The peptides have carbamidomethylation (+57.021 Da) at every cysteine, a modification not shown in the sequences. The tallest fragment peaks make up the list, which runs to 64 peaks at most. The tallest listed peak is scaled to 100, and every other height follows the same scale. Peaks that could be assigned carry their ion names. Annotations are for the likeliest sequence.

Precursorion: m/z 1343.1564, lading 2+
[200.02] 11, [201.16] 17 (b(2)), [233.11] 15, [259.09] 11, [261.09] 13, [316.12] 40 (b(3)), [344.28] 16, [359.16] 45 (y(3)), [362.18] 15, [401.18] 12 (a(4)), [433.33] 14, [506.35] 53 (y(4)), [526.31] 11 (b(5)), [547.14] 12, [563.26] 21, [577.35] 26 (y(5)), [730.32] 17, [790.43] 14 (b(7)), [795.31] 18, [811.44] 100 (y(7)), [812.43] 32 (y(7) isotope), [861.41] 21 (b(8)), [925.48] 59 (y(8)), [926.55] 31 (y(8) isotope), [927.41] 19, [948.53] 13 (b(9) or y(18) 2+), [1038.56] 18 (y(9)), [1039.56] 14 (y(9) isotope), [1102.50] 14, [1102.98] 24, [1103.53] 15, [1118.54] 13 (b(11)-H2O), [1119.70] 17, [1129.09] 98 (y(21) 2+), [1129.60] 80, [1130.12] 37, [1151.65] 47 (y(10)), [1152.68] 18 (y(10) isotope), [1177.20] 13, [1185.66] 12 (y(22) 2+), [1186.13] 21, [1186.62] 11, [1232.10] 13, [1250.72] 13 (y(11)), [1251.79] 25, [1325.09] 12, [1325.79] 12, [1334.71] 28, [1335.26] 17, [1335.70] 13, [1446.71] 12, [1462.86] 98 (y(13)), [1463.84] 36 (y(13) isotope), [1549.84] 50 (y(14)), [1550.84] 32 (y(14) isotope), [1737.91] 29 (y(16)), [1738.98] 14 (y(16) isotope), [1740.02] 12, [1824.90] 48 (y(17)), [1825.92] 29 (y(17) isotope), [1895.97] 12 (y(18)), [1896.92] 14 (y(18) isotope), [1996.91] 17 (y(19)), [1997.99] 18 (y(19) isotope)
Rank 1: AEDLPYTASGMSPDVLINPHAFPSR
Chance of being right: 0.99
Runners-up: n/a
Modified residues: none; Theoretical neutral mass: 2684.2905 Da; Precursor error: +2.9 ppm; Share of listed intensity explained: 66%; Bond coverage: 18 of 24; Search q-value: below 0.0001; Source protein: DNA-directed RNA polymerase subunit beta (Nmar_0347, A9A459); Protein positions: 890-914; Precursor neutral mass: 2684.298 Da; Order not fixed by the main ion series: A1-E2, G10-M11, P13-D14, P19-H20, P23-R25

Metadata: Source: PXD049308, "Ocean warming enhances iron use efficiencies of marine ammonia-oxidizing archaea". The sample under study is from Nitrosopumilus maritimus SCM1. Conditions of this sample: strain: SCM1; material: whole cells; medium: trace metal clean medium with 1 mM ammonia. Cleavage enzyme: trypsin. Recorded on Orbitrap Fusion. The fragment scans are low resolution (about ±0.5 m/z).